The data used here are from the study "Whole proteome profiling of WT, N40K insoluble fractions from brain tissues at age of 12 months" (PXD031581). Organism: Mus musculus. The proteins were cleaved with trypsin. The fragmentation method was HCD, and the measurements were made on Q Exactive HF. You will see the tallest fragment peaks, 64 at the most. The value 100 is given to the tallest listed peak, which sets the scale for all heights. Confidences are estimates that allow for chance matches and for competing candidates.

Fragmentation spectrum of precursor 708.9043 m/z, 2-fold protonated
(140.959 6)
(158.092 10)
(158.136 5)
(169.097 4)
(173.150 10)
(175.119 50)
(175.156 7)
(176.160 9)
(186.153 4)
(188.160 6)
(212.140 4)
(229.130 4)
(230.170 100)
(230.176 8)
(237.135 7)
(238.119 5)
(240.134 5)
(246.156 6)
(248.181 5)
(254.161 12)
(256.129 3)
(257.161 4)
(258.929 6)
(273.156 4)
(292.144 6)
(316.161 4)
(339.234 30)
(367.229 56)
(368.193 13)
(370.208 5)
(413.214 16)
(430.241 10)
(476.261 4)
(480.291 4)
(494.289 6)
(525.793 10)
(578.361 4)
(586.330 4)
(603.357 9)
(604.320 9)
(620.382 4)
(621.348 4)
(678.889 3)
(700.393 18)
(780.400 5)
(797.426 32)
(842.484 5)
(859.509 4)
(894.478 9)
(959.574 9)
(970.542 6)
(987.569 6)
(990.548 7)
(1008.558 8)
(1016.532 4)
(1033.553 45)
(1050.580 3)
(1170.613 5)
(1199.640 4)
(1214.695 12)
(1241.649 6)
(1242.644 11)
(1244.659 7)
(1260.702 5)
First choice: (tmt)-HPRPAAQPSAR
Posterior probability: 99%
PTMs: a TMT 6/10/11-plex tag on the N-terminus
Molecular formula: C58[13C]4H102N21[15N]O16
Calculated mass: 1415.7949 Da
Mass error: -0.6 ppm
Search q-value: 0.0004
Protein's organism: Mus musculus
Precursor neutral mass: 1415.794 Da
Explained peaks:
| m/z | ion |
|---|---|
| 158.092 | y1-NH3 |
| 169.097 | int PA |
| 175.119 | y1 |
| 229.130 | y2-NH3 |
| 230.170 | cleaved tag |
| 238.119 | int PSA-H2O |
| 240.134 | int PAA |
| 246.156 | y2 |
| 254.161 | int PR |
| 256.129 | int PSA |
| 316.161 | y3-NH3 |
| 339.234 | a1 |
| 367.229 | b1 |
| 368.193 | int PAAQ |
| 413.214 | y4-NH3 |
| 430.241 | y4 |
| 494.289 | b7++ |
| 525.793 | y10++ |
| 586.330 | b9++ |
| 603.357 | b3-NH3 |
| 620.382 | b3 |
| 621.348 | int PRPAAQ |
| 700.393 | parent-NH3++ |
| 780.400 | y8-NH3 |
| 797.426 | y8 |
| 842.484 | b6-NH3 |
| 859.509 | b6 |
| 959.574 | a7 |
| 970.542 | b7-NH3 |
| 987.569 | b7 |
| 1033.553 | y10-NH3 |
| 1050.580 | y10 |